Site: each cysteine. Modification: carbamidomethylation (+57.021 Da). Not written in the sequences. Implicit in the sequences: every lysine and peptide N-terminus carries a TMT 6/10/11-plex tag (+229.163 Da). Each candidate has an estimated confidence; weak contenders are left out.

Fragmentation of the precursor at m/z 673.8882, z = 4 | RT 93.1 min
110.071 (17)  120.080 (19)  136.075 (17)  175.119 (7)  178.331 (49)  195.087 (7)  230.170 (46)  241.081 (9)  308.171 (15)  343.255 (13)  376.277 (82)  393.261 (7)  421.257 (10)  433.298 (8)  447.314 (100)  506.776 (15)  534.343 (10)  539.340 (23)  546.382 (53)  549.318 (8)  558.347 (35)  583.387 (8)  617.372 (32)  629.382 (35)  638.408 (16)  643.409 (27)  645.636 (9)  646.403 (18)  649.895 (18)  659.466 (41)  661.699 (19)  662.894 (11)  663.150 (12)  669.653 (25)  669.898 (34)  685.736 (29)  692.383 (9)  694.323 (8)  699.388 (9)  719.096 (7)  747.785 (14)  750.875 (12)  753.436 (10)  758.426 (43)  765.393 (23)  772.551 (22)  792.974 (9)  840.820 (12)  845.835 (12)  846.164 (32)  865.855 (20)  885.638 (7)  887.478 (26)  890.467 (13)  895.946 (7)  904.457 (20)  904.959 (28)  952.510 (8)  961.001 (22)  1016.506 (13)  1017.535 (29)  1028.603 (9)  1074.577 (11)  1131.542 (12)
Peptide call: ISQAEEEDQQLLGHLLLVAK
ID confidence: near certain
PTMs: only the fixed ones
Molecular formula: C114[13C]8H204N28[15N]2O37
Error: +0.9 ppm
Explained intensity: 49%
Bond coverage: 12 of 19
Source protein: Adenosine 5'-monophosphoramidase HINT2 (HINT2, Q9BX68)
Residues: 100-119
Species: Homo sapiens
Observed mass: 2691.524 Da
Explained peaks: {"y1": 376.277, "y2": 447.314, "y3": 546.382, "y4": 659.466, "y5": 772.551, "y6": 885.638, "b1": 343.255, "b3": 558.347, "b4": 629.382, "b5": 758.426, "b7": 1016.506, "b8": 1131.542, "b14++": 904.457, "b15++": 961.001, "b16++": 1017.535, "b14-NH3++": 895.946, "internal-GH": 195.087, "internal-LGH": 308.171, "internal-LLGH": 421.257, "H immonium": 110.071, "cleaved tag": 230.170, "b14++ 13C": 904.959}

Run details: Species sampled: Homo sapiens. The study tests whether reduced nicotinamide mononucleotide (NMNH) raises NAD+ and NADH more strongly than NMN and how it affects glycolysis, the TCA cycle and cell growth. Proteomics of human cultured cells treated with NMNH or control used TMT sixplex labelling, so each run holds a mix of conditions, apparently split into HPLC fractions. Recorded for this sample: material: cultured cells. Peptides were generated by digestion with trypsin. Acquisition details: instrument Orbitrap Fusion Lumos, fragmentation HCD.